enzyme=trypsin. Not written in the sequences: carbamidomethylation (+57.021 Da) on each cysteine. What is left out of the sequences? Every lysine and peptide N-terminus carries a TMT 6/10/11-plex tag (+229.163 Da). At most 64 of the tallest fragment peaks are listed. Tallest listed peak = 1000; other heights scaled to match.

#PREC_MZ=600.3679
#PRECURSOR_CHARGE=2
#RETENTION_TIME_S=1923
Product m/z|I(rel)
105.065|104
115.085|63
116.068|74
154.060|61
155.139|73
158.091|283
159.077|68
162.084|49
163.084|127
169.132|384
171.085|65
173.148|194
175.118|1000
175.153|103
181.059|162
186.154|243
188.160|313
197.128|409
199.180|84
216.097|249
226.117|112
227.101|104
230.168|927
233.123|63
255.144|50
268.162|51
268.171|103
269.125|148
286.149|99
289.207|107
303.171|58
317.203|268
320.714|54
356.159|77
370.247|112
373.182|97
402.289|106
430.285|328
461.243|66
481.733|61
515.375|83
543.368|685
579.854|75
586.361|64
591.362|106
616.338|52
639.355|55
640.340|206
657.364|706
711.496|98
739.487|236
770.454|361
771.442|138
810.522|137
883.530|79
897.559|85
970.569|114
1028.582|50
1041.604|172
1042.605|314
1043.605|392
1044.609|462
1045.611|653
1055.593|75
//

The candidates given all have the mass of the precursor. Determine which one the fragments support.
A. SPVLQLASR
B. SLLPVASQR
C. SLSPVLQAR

It is B, SLLPVASQR.

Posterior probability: 99%
Fragment matches:
175.118 y(1)
303.171 y(2)
461.243 y(4)
657.364 y(6)
770.454 y(7)
883.530 y(8)
317.203 b(1)
430.285 b(2)
543.368 b(3)
739.487 b(5)
810.522 b(6)
897.559 b(7)
158.091 y(1)-NH3
286.149 y(2)-NH3
373.182 y(3)-NH3
639.355 y(6)-H2O
640.340 y(6)-NH3
289.207 a(1)
402.289 a(2)
515.375 a(3)
711.496 a(5)
591.362 p-H2O^2
159.077 int. AS
169.132 int. PV-CO
197.128 int. PV
216.097 int. SQ
268.162 int. PVA
230.168 intact tag